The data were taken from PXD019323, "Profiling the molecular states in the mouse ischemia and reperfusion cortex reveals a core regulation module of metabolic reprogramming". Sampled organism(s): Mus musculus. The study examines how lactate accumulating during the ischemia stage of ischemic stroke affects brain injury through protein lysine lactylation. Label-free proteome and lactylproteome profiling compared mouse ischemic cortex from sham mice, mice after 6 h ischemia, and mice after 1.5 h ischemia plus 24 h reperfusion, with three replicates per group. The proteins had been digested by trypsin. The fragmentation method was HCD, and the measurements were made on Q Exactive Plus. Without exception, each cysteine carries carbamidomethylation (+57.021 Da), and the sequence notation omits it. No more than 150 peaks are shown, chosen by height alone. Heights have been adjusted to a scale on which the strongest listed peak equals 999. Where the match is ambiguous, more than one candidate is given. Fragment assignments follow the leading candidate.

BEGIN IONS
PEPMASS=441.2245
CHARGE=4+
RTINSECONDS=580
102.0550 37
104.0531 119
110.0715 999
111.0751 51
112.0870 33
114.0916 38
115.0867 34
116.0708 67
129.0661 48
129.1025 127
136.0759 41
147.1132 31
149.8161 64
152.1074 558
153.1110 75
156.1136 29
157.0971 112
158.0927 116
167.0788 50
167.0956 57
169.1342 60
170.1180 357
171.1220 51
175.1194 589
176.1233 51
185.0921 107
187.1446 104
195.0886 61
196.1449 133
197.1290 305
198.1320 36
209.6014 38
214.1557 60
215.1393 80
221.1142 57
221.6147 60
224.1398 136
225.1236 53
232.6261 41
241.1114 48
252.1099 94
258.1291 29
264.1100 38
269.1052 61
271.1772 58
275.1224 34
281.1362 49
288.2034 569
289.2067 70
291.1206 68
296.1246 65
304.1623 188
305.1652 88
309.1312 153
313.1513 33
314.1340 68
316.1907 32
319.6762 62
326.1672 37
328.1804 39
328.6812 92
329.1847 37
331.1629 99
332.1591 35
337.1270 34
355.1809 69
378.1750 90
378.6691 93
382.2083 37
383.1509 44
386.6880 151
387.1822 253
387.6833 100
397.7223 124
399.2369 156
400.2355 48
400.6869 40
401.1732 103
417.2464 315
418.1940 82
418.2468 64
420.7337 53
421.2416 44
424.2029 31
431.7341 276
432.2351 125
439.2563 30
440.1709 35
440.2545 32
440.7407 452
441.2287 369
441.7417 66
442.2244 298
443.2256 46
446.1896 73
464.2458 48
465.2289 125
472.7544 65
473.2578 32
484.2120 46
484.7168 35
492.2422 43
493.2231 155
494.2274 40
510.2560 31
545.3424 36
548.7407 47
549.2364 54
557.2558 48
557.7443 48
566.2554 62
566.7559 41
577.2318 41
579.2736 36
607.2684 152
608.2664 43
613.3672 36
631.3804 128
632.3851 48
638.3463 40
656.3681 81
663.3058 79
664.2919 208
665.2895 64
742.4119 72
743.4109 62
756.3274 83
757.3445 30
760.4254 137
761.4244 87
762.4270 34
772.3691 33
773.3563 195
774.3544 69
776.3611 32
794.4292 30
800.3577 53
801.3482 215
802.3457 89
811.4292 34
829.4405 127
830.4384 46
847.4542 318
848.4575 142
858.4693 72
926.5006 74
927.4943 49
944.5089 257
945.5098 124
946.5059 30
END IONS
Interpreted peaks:
mz,ion
102.0550,Imm-E
104.0531,Imm-M
110.0715,Imm-H
111.0751,Imm-H M+1
112.0870,Imm-R-NH3
157.0971,int. PS-CO
158.0927,y1-NH3
175.1194,y1
176.1233,y1 M+1
185.0921,int. PS
195.0886,int. GH
214.1557,a2
224.1398,b2-H2O
225.1236,b2-NH3
241.1114,int. MH-CO
252.1099,int. HN
269.1052,int. MH
271.1772,y2-NH3
288.2034,y2
289.2067,y2 M+1
296.1246,int. PSE-H2O
309.1312,int. HNG
314.1340,int. PSE
316.1907,y4 2+
332.1591,b6-H2O 2+
355.1809,b3-H2O
383.1509,int. MHN
399.2369,y3-H2O
400.6869,b7-H2O 2+
401.1732,b7-NH3 2+
417.2464,y3
418.2468,y3 M+1
440.1709,int. MHNG
446.1896,int. HNGH
464.2458,y7-NH3 2+
472.7544,y7 2+
473.2578,y7 2+ M+1
492.2422,b4-H2O
493.2231,b4-NH3
494.2274,b4-NH3 M+1
510.2560,b4
557.7443,b10-NH3 2+
566.2554,b10 2+
566.7559,b10 2+ M+1
607.2684,b5-NH3
608.2664,b5-NH3 M+1
613.3672,y4-H2O
631.3804,y4
632.3851,y4 M+1
663.3058,b6-H2O
664.2919,b6-NH3
665.2895,b6-NH3 M+1
742.4119,y5-H2O
743.4109,y5-H2O M+1
760.4254,y5
761.4244,y5 M+1
762.4270,y5 M+2
800.3577,b7-H2O
801.3482,b7-NH3
802.3457,b7-NH3 M+1
829.4405,y6-H2O
830.4384,y6-H2O M+1
847.4542,y6
848.4575,y6 M+1
926.5006,y7-H2O
944.5089,y7
945.5098,y7 M+1
946.5059,y7 M+2
Putative peptide: QLMHNGHPSEK[hydroxyisobutyryl]EIR (prob. 0.90)
Precursor mass error: +3.5 ppm | Cleavages seen: 8 of 13 | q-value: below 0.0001 | From protein: Spectrin beta chain, non-erythrocytic 1 (Sptbn1, Q62261) | Species: Mus musculus | Observed mass: 1760.869 Da